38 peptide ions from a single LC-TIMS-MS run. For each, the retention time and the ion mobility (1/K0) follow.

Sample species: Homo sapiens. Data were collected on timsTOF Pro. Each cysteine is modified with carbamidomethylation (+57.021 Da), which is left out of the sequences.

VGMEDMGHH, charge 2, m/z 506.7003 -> 1/K0 0.835, RT 22.3 min
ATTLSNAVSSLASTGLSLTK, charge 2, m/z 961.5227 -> 1/K0 1.214, RT 87.7 min
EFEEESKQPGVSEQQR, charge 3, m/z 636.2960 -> 1/K0 0.805, RT 26.6 min
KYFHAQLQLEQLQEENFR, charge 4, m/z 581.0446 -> 1/K0 0.900, RT 57.5 min
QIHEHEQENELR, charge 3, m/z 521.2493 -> 1/K0 0.816, RT 14.6 min
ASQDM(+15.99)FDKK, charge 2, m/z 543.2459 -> 1/K0 0.861, RT 4.3 min
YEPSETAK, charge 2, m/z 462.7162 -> 1/K0 0.814, RT 13.4 min
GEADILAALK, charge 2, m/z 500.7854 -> 1/K0 0.834, RT 64.2 min
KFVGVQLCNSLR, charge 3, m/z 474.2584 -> 1/K0 0.789, RT 46.7 min
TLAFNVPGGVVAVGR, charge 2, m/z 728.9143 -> 1/K0 1.018, RT 72.3 min
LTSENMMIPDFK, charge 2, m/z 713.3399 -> 1/K0 1.002, RT 66.2 min
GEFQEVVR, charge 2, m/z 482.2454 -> 1/K0 0.829, RT 34.5 min
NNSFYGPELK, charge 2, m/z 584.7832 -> 1/K0 0.888, RT 42.4 min
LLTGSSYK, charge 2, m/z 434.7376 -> 1/K0 0.788, RT 25.3 min
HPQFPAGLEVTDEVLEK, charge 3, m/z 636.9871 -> 1/K0 0.805, RT 67.4 min
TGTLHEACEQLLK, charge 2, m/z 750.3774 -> 1/K0 1.006, RT 39.6 min
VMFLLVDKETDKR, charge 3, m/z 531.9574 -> 1/K0 0.830, RT 48.8 min
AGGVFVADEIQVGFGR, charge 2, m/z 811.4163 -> 1/K0 1.057, RT 76.6 min
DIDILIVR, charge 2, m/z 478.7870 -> 1/K0 0.832, RT 72.7 min
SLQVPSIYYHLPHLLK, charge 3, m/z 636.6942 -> 1/K0 0.899, RT 75.4 min
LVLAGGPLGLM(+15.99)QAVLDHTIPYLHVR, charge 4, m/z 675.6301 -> 1/K0 0.935, RT 97.6 min
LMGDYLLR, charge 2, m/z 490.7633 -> 1/K0 0.844, RT 58.7 min
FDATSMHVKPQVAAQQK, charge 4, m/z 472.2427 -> 1/K0 0.855, RT 35.5 min
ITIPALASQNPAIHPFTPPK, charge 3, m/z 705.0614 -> 1/K0 0.971, RT 72.7 min
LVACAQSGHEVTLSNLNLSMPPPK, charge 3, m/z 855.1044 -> 1/K0 1.107, RT 65.0 min
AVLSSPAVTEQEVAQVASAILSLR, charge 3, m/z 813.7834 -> 1/K0 1.043, RT 111.3 min
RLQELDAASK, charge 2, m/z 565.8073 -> 1/K0 0.874, RT 21.6 min
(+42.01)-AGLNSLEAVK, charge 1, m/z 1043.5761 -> 1/K0 1.219, RT 61.0 min
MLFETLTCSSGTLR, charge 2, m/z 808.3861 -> 1/K0 1.062, RT 69.6 min
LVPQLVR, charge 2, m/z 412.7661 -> 1/K0 0.781, RT 42.1 min
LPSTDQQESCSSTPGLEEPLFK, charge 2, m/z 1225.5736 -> 1/K0 1.257, RT 65.0 min
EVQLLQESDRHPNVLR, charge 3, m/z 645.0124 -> 1/K0 0.901, RT 44.0 min
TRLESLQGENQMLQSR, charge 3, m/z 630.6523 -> 1/K0 0.840, RT 42.4 min
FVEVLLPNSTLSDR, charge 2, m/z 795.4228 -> 1/K0 1.045, RT 71.9 min
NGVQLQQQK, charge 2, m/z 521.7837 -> 1/K0 0.866, RT 50.2 min
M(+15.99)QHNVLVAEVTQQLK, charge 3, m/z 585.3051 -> 1/K0 0.895, RT 54.8 min
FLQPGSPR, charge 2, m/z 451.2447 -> 1/K0 0.801, RT 29.6 min
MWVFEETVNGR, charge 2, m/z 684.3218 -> 1/K0 0.960, RT 65.2 min